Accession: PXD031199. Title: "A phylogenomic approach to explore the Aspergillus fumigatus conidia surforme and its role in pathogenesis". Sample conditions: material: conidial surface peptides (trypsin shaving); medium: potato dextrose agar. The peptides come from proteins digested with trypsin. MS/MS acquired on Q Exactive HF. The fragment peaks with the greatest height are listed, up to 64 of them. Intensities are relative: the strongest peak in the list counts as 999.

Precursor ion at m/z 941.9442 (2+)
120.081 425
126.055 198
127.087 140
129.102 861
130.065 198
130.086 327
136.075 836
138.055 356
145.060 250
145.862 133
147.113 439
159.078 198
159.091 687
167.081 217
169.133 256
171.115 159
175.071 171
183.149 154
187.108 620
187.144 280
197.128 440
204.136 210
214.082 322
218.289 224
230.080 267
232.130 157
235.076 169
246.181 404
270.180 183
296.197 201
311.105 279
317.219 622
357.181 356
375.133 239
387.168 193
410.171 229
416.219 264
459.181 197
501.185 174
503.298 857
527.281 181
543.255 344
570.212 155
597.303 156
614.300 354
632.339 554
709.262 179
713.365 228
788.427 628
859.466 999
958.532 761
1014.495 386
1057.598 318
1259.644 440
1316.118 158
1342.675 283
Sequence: SSGSGTM[Oxidation]SDVVAGVEWAVK (prob. 99%)
Cleavages seen: 10 of 18; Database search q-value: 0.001; Measured neutral mass: 1881.874 Da; Order not shown by the fragments: G3-D9, G13-V14
Explained peaks: y1-H2O (129.102), y1-NH3 (130.086), SG internal (145.060), y1 (147.113), imm. W (159.091), b2 (175.071), b3-H2O (214.082), M[Oxidation]S internal (235.076), y2 (246.181), VVA internal (270.180), y3 (317.219), EWA internal (387.168), b6-H2O (459.181), y4 (503.298), y5 (632.339), y7 (788.427), y8 (859.466), y9 (958.532), y10 (1057.598)